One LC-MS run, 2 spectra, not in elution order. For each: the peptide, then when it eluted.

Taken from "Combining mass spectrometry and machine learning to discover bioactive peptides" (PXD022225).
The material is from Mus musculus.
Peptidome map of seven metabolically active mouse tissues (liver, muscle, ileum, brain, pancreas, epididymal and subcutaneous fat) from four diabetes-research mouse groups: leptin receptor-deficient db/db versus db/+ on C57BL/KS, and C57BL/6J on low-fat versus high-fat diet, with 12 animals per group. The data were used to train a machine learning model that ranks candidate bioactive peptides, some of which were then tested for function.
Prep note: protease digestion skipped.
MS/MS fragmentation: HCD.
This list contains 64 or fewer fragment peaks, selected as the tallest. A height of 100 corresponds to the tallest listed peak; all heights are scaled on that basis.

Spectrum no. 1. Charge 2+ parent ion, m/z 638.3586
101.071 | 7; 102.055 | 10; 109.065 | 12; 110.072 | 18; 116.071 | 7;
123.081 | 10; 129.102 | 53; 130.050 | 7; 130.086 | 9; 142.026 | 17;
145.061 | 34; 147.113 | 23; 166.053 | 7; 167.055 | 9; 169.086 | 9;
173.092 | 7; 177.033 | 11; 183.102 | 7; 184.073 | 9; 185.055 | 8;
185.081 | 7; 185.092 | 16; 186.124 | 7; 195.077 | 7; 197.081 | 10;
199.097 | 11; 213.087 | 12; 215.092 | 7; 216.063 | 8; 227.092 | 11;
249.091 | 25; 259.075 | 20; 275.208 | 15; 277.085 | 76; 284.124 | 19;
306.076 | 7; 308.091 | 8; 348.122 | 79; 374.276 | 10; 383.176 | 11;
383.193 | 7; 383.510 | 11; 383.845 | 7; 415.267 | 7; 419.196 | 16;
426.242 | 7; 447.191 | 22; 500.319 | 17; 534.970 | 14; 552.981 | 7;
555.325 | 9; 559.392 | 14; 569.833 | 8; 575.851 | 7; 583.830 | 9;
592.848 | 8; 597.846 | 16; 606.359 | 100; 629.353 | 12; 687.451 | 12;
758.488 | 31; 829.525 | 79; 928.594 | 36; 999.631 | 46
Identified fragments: {"immonium Q": 101.071, "immonium E": 102.055, "y(1)-H2O": 129.102, "y(1)-NH3": 130.086, "y(1)": 147.113, "internal GK": 186.124, "b(2)-CH4SO": 213.087, "a(2)": 249.091, "b(2)-H2O": 259.075, "y(2)": 275.208, "b(2)": 277.085, "b(3)-CH4SO": 284.124, "b(3)": 348.122, "y(3)": 374.276, "b(4)-CH4SO": 383.193, "y(8)^2": 415.267, "a(4)": 419.196, "b(4)": 447.191, "y(10)^2": 500.319, "y(5)": 559.392, "prec-CH4SO^2": 606.359, "prec-H2O^2": 629.353, "y(6)": 687.451, "y(7)": 758.488, "y(8)": 829.525, "y(9)": 928.594, "y(10)": 999.631}
Putative peptide: M[+15.9949]EAVAAQGKVKK (confidence 99%)
tR = 6.5 min

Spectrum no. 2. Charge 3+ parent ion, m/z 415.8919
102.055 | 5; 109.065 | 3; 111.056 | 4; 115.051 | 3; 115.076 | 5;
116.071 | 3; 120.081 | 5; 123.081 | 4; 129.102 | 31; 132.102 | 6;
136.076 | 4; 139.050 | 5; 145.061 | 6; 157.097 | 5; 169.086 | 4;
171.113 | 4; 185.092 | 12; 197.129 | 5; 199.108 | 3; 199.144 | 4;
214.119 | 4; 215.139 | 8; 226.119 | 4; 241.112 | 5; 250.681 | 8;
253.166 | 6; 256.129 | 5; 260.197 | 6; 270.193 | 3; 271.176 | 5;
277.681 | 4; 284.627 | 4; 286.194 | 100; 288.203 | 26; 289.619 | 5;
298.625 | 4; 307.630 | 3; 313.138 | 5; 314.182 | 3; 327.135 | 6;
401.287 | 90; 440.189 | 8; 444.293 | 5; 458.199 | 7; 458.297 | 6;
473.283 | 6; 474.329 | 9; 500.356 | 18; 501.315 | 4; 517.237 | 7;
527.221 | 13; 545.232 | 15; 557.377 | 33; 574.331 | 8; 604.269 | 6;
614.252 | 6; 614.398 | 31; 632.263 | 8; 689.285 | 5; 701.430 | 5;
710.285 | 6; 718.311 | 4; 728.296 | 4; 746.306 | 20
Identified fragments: {"a(1)": 102.055, "internal GG": 115.051, "internal GV-CO": 129.102, "y(1)": 132.102, "internal GS": 145.061, "internal GV": 157.097, "internal GGV": 214.119, "y(4)^2": 250.681, "y(2)-H2O": 270.193, "y(2)-NH3": 271.176, "y(2)": 288.203, "b(6)-H2O^2": 307.630, "y(3)": 401.287, "b(4)-H2O": 440.189, "b(4)": 458.199, "y(4)": 500.356, "a(5)": 517.237, "b(5)-H2O": 527.221, "b(5)": 545.232, "y(5)": 557.377, "a(6)": 604.269, "b(6)-H2O": 614.252, "y(6)": 614.398, "b(6)": 632.263, "b(7)": 689.285, "y(7)": 701.430, "a(8)": 718.311, "b(8)-H2O": 728.296, "b(8)": 746.306}
Putative peptide: ERDGSSGGVIRL (confidence 99%)
tR = 31.9 min